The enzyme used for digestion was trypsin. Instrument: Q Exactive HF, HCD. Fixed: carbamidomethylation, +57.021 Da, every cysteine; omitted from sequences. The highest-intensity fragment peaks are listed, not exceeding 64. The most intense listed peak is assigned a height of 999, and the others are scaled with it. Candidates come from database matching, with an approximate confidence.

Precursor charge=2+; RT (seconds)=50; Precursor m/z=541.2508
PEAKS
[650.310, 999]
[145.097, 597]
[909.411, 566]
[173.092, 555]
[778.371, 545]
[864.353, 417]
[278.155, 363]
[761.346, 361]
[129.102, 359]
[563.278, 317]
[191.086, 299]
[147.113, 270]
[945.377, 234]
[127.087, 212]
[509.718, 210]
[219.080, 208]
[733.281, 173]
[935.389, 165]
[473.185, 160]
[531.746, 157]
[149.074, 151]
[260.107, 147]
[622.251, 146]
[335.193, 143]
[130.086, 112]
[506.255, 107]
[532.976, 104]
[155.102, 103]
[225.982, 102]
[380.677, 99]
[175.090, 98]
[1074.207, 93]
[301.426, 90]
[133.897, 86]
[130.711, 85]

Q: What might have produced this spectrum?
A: TAMQSGGNSTK [confident, 99%]

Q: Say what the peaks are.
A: 129.102 y1-H2O | 130.086 y1-NH3 | 145.097 a2 | 147.113 y1 | 173.092 b2 | 260.107 internal MQ | 335.193 y3 | 506.255 y5 | 563.278 y6 | 650.310 y7 | 761.346 y8-NH3 | 778.371 y8 | 909.411 y9 | 935.389 b10